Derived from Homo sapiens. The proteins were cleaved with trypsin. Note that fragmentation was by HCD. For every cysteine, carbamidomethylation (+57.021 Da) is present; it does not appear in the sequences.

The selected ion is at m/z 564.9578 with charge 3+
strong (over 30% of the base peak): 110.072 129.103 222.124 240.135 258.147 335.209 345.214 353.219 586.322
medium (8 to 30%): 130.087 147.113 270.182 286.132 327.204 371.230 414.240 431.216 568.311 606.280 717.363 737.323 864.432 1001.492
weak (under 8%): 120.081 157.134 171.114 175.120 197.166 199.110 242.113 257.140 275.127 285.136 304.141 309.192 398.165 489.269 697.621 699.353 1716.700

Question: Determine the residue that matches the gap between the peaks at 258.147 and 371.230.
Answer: The gap amounts to 113.083; the matching residue is leucine or isoleucine (L/I) at residue mass 113.084.

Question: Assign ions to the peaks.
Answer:
y(1) +K	147.11
y(3) +PT	345.21
y(5) +GS	489.27
y(6) +P	586.32
y(7) +M	717.36
y(8) +F	864.43
y(9) +H	1001.49
b(2) +EK	258.15
b(3) +I	371.23
y(1)-H2O	129.10
y(1)-NH3	130.09
y(3)-H2O	327.20
y(4)-H2O	414.24
y(6)-H2O	568.31
y(7)-H2O	699.35
b(2)-H2O	240.14
b(3)-H2O	353.22
int. PT-CO	171.11
int. PT	199.11
int. PGS	242.11
int. HF-CO	257.14
int. HH	275.13
int. HF	285.14
int. PSHHF	606.28
int. PSHHFM	737.32
immonium H	110.07
immonium F	120.08

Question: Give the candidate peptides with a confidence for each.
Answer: EKIPSHHFMPGSPTK (almost certain, 99%)

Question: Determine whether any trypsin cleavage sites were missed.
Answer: Cleavage did not occur after K2; the total is 1.